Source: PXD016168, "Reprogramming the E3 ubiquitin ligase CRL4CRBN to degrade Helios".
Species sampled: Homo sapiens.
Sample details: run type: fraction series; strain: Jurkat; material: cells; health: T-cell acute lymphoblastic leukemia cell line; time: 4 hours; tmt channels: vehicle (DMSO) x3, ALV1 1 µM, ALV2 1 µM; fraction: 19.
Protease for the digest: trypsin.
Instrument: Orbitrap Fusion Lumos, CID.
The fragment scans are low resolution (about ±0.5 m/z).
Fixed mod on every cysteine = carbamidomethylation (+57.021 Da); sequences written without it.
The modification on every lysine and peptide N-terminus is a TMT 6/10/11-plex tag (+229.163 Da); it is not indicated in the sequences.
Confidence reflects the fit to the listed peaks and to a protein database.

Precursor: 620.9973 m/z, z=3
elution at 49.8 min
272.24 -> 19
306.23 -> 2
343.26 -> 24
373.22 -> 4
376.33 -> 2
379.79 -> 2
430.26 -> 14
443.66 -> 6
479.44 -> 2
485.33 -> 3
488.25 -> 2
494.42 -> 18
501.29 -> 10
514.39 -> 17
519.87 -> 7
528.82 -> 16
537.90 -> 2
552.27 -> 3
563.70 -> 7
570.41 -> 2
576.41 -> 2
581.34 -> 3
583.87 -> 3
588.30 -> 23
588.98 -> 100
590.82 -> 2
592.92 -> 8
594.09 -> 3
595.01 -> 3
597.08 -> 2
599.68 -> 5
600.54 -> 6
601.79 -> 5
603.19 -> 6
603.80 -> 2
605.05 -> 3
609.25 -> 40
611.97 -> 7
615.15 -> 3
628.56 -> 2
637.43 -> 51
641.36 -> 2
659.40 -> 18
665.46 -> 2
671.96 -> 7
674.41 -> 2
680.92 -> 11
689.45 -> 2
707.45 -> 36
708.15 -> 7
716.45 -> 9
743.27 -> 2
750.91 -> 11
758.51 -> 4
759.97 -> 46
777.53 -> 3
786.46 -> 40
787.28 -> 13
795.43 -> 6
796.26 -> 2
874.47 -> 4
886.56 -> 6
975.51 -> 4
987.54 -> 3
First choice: AAAAPFQTSQASASAPR (0.99)
PTMs: only the fixed ones | Elemental formula: C77[13C]4H130N23[15N]O26 | Calculated monoisotopic mass: 1859.9693 Da | Precursor mass error: +0.4 ppm | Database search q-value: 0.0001 | Protein match: E1A-binding protein p400 (EP400, Q96L91) | Protein's organism: Homo sapiens | Neutral mass: 1859.970 Da | Residues the ladder does not order: A1-A4, P5-F6, P16-R17
Peak identities: 272.24: y2; 343.26: y3; 430.26: y4; 494.42: b8²⁺; 501.29: y5; 514.39: b4; 528.82: b9-H2O²⁺; 537.90: b9²⁺; 552.27: y11²⁺; 570.41: y6-H2O; 588.30: y6; 637.43: b11²⁺; 659.40: y7; 680.92: b12²⁺; 707.45: b13-H2O²⁺; 716.45: b13²⁺; 750.91: b14-H2O²⁺; 758.51: b6; 759.97: b14²⁺; 786.46: b15-H2O²⁺; 795.43: b15²⁺; 874.47: y9; 886.56: b7; 975.51: y10; 987.54: b8